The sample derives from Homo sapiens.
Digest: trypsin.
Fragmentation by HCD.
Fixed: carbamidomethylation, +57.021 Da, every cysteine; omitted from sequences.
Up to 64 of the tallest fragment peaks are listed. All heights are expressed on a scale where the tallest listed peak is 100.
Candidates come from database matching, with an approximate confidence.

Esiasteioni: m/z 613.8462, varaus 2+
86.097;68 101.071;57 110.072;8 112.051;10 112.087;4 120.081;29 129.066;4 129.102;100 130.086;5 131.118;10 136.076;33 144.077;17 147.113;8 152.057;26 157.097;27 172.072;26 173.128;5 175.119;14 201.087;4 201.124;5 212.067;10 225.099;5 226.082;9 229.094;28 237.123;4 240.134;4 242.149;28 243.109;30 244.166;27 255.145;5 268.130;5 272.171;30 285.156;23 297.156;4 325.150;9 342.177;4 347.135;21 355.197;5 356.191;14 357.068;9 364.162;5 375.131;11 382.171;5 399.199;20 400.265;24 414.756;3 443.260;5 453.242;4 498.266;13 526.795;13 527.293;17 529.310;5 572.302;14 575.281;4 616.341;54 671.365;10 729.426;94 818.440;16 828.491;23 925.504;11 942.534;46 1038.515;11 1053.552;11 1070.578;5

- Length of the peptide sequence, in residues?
  Length: 10 residues.

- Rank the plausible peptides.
  (carb)-IQNVLSEKPR (confidence 99%)

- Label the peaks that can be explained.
  a1 (129.102), y6 (729.426), immonium L/I (86.097), immonium Q (101.071), y5 (616.341), y8 (942.534), internal-QN (243.109), y2 (272.171), b1 (157.097), y3 (400.265), b2 (285.156), y7 (828.491), b3 (399.199), y9-NH3²⁺ (527.293), y1 (175.119), b9²⁺ (526.795), b4 (498.266), y8-NH3 (925.504), internal-EKP (355.197), internal-LS-CO (173.128), b3-NH3 (382.171), internal-LS (201.124), b2-NH3 (268.130), y4 (529.310), y2-NH3 (255.145), internal-QNV (342.177), immonium R-NH3 (112.087), y7²⁺ (414.756)

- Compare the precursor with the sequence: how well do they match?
  The expected m/z is 613.8462, making the error 0.0 ppm.